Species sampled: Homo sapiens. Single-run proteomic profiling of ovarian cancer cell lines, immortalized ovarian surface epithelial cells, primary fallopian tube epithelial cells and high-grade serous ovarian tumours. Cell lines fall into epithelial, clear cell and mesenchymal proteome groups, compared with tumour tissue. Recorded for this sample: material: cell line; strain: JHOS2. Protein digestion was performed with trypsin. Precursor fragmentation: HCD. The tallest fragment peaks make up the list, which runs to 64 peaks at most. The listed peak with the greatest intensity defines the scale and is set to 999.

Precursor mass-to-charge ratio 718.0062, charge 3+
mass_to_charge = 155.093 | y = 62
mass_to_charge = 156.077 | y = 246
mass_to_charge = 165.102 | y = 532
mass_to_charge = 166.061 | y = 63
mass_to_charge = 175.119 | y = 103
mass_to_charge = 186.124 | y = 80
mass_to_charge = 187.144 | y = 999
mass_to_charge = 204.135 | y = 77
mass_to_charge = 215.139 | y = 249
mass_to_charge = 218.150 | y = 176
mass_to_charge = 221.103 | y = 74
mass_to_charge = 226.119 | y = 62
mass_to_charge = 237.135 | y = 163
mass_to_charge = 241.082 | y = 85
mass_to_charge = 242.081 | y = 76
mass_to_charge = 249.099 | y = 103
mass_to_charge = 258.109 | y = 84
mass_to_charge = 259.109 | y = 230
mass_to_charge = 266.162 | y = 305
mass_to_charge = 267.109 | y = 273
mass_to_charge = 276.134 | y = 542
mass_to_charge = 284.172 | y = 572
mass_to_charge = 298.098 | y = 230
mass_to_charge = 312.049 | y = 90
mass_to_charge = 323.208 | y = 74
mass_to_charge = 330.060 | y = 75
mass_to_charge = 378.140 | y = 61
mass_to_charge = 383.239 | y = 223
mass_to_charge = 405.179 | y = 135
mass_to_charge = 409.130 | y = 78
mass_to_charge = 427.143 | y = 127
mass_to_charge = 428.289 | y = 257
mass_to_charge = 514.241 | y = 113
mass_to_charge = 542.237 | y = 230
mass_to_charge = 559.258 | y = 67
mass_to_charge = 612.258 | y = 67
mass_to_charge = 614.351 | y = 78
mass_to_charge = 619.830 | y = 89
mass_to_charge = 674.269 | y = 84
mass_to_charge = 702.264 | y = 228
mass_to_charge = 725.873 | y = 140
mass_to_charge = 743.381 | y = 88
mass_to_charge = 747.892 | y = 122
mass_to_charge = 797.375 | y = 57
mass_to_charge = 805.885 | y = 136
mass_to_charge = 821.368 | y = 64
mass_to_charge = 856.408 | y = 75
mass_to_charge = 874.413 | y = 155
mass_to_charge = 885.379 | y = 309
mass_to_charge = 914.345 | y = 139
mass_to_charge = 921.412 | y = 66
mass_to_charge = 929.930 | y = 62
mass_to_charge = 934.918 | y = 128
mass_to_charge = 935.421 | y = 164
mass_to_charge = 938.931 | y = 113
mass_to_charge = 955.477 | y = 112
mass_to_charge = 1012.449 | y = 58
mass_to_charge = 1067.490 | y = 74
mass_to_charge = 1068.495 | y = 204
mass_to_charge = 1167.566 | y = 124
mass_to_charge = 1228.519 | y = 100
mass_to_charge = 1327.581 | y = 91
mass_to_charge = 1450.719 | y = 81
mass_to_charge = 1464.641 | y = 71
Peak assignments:
| m/z | ion |
|---|---|
| 284.172 | y2 +HK |
| 383.239 | y3 +V |
| 619.830 | y10²⁺ |
| 1450.719 | y12 +PD |
| 725.873 | y12²⁺ |
| 805.885 | y13²⁺ +C[Carbamidomethyl] |
| 874.413 | y14²⁺ +H |
| 938.931 | y15²⁺ +E |
| 276.134 | b2 +FQ |
| 405.179 | b3 +E |
| 542.237 | b4 +H |
| 702.264 | b5 +C[Carbamidomethyl] |
| 914.345 | b7 +PD |
| 885.379 | b14²⁺ |
| 934.918 | b15²⁺ +V |
| 266.162 | y2-H2O |
| 797.375 | y13-NH3²⁺ |
| 929.930 | y15-H2O²⁺ |
| 259.109 | b2-NH3 |
| 514.241 | a4 |
| 674.269 | a5 |
| 409.130 | internal EHC[Carbamidomethyl]-H2O |
| 427.143 | internal EHC[Carbamidomethyl] |
| 935.421 | b15²⁺ isotope |
Putative peptide: FQEHC[Carbamidomethyl]PDLERQEAEVHK
ID confidence: fairly high, 90%
Could also be: none
Mods: carbamidomethylation on C5
Formula: C91H138N28O31S
Calculated monoisotopic mass: 2150.9804 Da
Mass error: +7.6 ppm
Intensity explained: 44%
Backbone bonds with an ion: 7 of 16
Protein: Periplakin (PPL, O60437)
Residues: 690-706
Organism: Homo sapiens
Precursor neutral mass: 2150.997 Da